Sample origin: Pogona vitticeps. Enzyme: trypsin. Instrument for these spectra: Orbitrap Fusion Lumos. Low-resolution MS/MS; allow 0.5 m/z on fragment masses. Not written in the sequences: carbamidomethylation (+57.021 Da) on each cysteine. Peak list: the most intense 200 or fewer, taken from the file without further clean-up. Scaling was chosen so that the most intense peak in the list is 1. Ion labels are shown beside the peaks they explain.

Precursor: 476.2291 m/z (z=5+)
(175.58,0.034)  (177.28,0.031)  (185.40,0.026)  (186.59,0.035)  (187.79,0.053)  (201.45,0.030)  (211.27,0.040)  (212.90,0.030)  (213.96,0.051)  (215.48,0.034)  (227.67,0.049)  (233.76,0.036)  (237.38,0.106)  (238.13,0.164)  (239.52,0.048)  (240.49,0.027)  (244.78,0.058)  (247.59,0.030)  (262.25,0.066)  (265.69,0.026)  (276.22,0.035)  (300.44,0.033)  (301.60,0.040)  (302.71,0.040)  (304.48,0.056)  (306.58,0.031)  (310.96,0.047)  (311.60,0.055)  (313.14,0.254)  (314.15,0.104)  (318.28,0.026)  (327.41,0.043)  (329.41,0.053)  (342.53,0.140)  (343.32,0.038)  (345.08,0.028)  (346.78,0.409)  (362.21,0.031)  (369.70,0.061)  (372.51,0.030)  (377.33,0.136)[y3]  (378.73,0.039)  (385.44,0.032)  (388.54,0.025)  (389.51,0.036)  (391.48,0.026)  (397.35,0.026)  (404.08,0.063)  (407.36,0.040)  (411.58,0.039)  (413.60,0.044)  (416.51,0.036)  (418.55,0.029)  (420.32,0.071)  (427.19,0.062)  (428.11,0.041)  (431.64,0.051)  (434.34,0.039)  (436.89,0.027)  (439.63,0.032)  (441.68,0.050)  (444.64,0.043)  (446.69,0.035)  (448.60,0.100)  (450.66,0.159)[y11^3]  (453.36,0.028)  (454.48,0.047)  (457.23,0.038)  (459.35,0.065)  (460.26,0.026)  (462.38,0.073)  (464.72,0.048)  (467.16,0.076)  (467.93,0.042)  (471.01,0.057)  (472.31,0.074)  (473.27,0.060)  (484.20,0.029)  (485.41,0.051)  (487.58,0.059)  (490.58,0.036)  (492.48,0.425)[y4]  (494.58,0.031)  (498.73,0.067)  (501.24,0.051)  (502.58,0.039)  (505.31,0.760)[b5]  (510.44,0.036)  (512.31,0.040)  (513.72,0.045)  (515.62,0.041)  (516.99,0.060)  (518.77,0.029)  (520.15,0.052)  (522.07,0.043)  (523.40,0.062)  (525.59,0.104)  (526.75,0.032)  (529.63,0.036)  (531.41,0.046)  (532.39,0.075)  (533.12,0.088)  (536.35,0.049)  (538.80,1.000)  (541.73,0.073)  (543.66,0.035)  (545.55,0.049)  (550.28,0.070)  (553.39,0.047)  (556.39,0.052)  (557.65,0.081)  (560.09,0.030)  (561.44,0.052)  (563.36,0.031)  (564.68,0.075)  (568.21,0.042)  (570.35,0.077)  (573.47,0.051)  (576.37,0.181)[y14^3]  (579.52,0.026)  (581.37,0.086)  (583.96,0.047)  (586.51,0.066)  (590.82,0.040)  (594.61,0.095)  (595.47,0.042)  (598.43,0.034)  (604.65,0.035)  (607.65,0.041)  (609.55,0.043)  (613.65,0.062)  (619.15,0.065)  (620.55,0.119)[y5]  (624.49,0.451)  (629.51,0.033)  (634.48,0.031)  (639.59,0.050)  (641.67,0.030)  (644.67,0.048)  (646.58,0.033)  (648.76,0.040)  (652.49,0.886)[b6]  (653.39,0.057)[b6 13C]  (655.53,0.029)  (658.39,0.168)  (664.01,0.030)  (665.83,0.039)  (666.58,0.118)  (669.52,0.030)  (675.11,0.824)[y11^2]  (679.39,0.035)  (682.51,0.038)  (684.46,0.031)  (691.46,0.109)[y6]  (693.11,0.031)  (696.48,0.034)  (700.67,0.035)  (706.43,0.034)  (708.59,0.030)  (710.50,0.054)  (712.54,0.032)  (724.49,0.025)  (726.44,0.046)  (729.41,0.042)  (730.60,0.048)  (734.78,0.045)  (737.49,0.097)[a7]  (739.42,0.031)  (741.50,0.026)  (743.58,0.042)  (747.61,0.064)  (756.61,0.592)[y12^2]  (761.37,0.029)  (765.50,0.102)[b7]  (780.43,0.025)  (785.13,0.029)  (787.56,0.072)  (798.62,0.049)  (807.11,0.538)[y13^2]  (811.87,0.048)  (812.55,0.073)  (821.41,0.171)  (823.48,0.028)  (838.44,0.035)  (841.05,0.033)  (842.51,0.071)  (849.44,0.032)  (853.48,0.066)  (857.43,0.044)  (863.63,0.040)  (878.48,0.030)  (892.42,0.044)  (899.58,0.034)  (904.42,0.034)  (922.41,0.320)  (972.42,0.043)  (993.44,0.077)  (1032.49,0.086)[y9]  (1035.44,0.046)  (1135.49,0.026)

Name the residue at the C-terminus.
Arginine, i.e. R.

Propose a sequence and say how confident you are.
SRGFGFITYCRPEDAKDAMR (prob. 99%)

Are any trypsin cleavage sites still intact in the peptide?
The number of missed sites is 2: after R2 and K16.

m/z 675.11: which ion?
Identity of m/z 675.11: y11^2 - the last 11 residues (CRPEDAKDAMR), charge 2+.